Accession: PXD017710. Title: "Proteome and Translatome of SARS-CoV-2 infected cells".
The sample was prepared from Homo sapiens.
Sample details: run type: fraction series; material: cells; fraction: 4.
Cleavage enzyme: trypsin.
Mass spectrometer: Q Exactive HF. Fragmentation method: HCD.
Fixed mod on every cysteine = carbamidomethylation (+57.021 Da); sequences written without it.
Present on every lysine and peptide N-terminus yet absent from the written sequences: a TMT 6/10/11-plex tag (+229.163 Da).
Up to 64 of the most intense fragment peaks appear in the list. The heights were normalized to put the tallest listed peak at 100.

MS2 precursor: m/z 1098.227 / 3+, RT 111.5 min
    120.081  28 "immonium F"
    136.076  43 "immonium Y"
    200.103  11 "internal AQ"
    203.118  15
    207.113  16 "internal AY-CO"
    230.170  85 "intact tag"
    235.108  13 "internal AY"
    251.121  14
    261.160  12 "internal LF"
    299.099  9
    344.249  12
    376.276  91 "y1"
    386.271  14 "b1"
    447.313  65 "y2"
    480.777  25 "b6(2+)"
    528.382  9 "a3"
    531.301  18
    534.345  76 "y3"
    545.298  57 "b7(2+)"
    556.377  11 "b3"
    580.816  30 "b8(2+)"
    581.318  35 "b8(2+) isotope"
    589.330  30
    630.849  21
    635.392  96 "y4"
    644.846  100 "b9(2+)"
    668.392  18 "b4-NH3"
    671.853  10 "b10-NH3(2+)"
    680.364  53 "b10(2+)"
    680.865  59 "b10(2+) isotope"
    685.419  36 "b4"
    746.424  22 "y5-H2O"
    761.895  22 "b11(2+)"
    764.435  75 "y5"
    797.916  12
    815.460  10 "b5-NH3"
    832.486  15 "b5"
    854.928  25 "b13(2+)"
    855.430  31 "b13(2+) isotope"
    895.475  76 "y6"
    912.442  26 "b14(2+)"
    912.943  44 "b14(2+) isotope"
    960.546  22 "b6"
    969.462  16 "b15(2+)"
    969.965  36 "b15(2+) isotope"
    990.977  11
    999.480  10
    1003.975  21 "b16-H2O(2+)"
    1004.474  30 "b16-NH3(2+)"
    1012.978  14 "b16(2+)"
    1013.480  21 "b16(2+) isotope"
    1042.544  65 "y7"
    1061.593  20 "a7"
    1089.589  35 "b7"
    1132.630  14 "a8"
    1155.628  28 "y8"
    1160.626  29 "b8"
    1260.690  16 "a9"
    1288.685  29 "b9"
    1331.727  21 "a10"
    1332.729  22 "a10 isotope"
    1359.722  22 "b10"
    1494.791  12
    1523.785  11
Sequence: RAVEFQEAQAYADDNSLLFMETSAK
Assignment confidence: 99%
Mods: only the fixed ones
Monoisotopic mass: 3291.6487 Da
Protein match: Ras-related protein Rab-5C (RAB5C, P51148)
Position in protein: 142-166
Taxon: Homo sapiens
Neutral mass: 3291.659 Da
Order not shown by the fragments: A2-V3, A12-D13